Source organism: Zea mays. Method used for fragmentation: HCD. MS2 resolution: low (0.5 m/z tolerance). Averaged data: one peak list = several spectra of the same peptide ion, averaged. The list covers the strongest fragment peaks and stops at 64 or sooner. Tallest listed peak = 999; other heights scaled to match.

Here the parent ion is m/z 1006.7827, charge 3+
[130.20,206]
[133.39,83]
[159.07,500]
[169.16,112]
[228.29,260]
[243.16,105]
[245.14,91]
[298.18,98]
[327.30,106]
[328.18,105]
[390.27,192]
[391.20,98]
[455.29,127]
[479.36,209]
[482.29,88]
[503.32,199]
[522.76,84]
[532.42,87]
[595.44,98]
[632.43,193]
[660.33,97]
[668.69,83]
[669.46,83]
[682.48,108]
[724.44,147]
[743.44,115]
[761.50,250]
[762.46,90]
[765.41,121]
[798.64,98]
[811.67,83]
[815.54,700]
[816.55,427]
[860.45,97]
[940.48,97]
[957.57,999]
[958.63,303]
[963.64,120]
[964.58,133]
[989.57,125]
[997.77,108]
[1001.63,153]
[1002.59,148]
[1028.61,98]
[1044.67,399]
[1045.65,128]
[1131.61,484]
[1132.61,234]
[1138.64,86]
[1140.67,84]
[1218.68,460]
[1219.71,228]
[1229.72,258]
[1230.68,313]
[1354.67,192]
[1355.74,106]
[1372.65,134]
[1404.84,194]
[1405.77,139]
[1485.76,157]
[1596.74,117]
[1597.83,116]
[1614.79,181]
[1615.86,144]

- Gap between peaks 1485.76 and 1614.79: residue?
  The residue mass of glutamate (E) is 129.04, which matches the gap of 129.03.

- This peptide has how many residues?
  The peptide is 26 residues long.

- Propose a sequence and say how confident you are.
  ETDEDSTIHQSEIEWSSSPVEELNEK, probability 99%

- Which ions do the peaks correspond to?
  130.20 [y1-NH3], 159.07 [imm W], 390.27 [y3], 479.36 [y8²⁺], 503.32 [y4], 632.43 [y5], 743.44 [b13²⁺ or y6-H2O], 761.50 [y6], 762.46 [y6 M+1], 860.45 [y7], 957.57 [y8], 958.63 [y8 M+1], 1028.61 [b9], 1044.67 [y9], 1045.65 [y9 M+1], 1131.61 [y10], 1132.61 [y10 M+1], 1138.64 [b10-H2O], 1218.68 [y11], 1219.71 [y11 M+1], 1354.67 [b12-H2O], 1355.74 [b12-H2O M+1], 1372.65 [b12], 1404.84 [y12], 1405.77 [y12 M+1], 1485.76 [b13], 1596.74 [b14-H2O], 1597.83 [b14-H2O M+1], 1614.79 [b14], 1615.86 [b14 M+1]

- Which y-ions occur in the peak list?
  y3, y4, y5, y6, y7, y8, y9, y10, y11 and y12.

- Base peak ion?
  The m/z 957.57 peak is y8, meaning the last 8 residues (PVEELNEK), charge 1+.